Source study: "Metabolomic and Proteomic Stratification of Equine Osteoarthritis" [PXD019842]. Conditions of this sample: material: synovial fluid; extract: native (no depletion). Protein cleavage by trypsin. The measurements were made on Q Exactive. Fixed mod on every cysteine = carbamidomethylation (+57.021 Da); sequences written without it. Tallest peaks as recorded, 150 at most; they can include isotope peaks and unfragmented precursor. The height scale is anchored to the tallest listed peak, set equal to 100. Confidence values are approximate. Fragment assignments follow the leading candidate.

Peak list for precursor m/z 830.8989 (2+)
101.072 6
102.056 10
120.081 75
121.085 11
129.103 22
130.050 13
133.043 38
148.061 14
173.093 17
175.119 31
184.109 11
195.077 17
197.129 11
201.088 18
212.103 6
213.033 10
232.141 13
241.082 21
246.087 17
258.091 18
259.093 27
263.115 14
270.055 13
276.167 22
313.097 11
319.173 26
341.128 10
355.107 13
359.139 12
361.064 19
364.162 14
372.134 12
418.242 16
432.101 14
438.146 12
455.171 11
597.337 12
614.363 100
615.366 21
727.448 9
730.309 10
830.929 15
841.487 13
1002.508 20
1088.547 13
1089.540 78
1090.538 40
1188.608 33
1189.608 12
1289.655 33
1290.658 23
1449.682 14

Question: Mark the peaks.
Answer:
- 175.119: y1
- 232.141: y2
- 319.173: y3
- 418.242: y4
- 614.363: y6
- 727.448: y7
- 1002.508: y9
- 1089.540: y10
- 1188.608: y11
- 1289.655: y12
- 1449.682: y13
- 212.103: b2
- 372.134: b3
- 597.337: y6-NH3
- 195.077: b2-NH3
- 355.107: b3-NH3
- 455.171: b4-H2O
- 184.109: a2
- 197.129: internal PV
- 258.091: internal PC
- 341.128: internal PCT-H2O
- 359.139: internal PCT
- 133.043: C(cam) immonium
- 615.366: y6 iso1
- 1090.538: y10 iso1
- 1189.608: y11 iso1
- 1290.658: y12 iso1

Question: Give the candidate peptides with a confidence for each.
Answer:
1) NPCTVSCN(deam)IPVVSGR 0.98

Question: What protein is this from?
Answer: Fibrinogen beta chain (FGB, F6PH38), residues 229 to 243.

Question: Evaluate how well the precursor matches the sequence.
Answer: The m/z should be 830.8927 in theory, so the error is +7.4 ppm.

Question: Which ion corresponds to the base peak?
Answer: m/z 614.363 is due to y6, that is, the last 6 residues (PVVSGR), charge 1+.

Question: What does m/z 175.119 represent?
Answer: m/z 175.119 is labelled y1, which refers to the last residue (R), charge 1+.